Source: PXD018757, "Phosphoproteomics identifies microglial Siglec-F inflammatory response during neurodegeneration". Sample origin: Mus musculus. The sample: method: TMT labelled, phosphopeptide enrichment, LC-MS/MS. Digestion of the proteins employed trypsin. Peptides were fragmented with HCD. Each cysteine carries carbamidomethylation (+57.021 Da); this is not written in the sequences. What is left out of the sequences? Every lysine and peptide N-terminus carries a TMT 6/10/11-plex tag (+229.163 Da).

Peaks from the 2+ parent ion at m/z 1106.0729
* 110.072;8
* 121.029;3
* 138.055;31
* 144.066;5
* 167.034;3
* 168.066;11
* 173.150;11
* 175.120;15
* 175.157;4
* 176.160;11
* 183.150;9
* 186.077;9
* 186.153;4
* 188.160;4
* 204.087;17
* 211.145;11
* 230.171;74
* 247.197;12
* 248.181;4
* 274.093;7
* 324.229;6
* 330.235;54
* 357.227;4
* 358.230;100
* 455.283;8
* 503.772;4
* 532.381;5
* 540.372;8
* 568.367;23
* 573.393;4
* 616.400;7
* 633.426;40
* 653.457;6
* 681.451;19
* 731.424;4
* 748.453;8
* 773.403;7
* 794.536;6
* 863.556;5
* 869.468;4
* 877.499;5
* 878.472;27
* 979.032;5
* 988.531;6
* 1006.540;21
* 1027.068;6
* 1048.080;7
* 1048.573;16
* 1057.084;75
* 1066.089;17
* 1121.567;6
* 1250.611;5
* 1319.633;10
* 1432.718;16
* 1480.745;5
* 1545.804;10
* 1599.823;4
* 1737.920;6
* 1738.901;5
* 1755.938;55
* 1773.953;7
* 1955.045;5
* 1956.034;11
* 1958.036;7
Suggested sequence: QPLLLS(ph)EDEEDTKR
Confidence in the match: 99%
Other candidates: none in contention
Modified residues: phosphorylation on S6
Precursor error: +3.4 ppm
Matched intensity: 72%
Cleavages seen: 13 of 13
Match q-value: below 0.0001
Source protein: Eukaryotic translation initiation factor 3 subunit C (Eif3c, Q8R1B4)
Location: 34-47
Order taken from the database: none
Annotation:
* 110.072;8 "?"
* 121.029;3 "?"
* 138.055;31 "?"
* 144.066;5 "?"
* 167.034;3 "?"
* 168.066;11 "?"
* 173.150;11 "?"
* 175.120;15 "y1"
* 175.157;4 "?"
* 176.160;11 "?"
* 183.150;9 "int(PL-CO)"
* 186.077;9 "?"
* 186.153;4 "?"
* 188.160;4 "?"
* 204.087;17 "?"
* 211.145;11 "int(PL)"
* 230.171;74 "whole tag"
* 247.197;12 "?"
* 248.181;4 "?"
* 274.093;7 "?"
* 324.229;6 "int(PLL)"
* 330.235;54 "a1"
* 357.227;4 "?"
* 358.230;100 "b1"
* 455.283;8 "b2"
* 503.772;4 "?"
* 532.381;5 "y2"
* 540.372;8 "a3"
* 568.367;23 "b3"
* 573.393;4 "?"
* 616.400;7 "y3-NH3"
* 633.426;40 "y3"
* 653.457;6 "a4"
* 681.451;19 "b4"
* 731.424;4 "y4-NH3"
* 748.453;8 "y4"
* 773.403;7 "y11-H3PO4 2+"
* 794.536;6 "b5"
* 863.556;5 "b6-H3PO4"
* 869.468;4 "?"
* 877.499;5 "y5"
* 878.472;27 "y13-H3PO4 2+"
* 979.032;5 "?"
* 988.531;6 "y6-H2O"
* 1006.540;21 "y6"
* 1027.068;6 "?"
* 1048.080;7 "?"
* 1048.573;16 "?"
* 1057.084;75 "p-H3PO4 2+"
* 1066.089;17 "?"
* 1121.567;6 "y7"
* 1250.611;5 "y8"
* 1319.633;10 "y9-H3PO4"
* 1432.718;16 "y10-H3PO4"
* 1480.745;5 "b11-H3PO4"
* 1545.804;10 "y11-H3PO4"
* 1599.823;4 "?"
* 1737.920;6 "?"
* 1738.901;5 "?"
* 1755.938;55 "y13-H3PO4"
* 1773.953;7 "?"
* 1955.045;5 "?"
* 1956.034;11 "?"
* 1958.036;7 "?"